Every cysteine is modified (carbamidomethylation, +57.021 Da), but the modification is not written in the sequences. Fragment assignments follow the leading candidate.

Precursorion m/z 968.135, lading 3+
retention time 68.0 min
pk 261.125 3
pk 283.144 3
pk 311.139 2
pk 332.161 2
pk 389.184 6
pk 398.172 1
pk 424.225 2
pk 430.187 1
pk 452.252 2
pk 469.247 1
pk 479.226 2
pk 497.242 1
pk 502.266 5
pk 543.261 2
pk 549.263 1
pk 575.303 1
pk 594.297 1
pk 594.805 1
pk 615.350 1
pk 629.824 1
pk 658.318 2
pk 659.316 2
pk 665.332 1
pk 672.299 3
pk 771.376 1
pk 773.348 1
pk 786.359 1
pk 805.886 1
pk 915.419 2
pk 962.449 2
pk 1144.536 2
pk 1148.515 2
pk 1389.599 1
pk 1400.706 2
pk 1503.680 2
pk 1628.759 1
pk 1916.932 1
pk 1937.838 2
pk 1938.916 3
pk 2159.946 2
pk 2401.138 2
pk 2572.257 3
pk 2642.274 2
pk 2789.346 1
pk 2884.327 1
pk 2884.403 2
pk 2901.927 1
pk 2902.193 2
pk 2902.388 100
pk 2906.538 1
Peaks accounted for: y3 (424.23); b11++ (594.30); b12++ (629.82); y5 (658.32); b13++ (665.33); y6 (773.35); y8 (915.42); precursor-NH3+++ (962.45); y12 (1389.60); b14 (1400.71); b18 (1916.93); precursor (2902.39)
Assignment: (fo)-AFAGILKDEDVAAALKDCAAADSFNYK
Confidence: very low, 25%

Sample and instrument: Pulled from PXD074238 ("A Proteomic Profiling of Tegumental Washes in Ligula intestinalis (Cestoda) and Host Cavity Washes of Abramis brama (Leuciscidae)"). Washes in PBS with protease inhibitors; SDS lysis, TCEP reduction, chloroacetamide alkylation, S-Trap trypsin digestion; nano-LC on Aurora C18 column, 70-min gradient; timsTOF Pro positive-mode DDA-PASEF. Conditions of this sample: extract: PBS wash with protease inhibitors. Proteins were cut into peptides with trypsin. These spectra were measured on timsTOF Pro.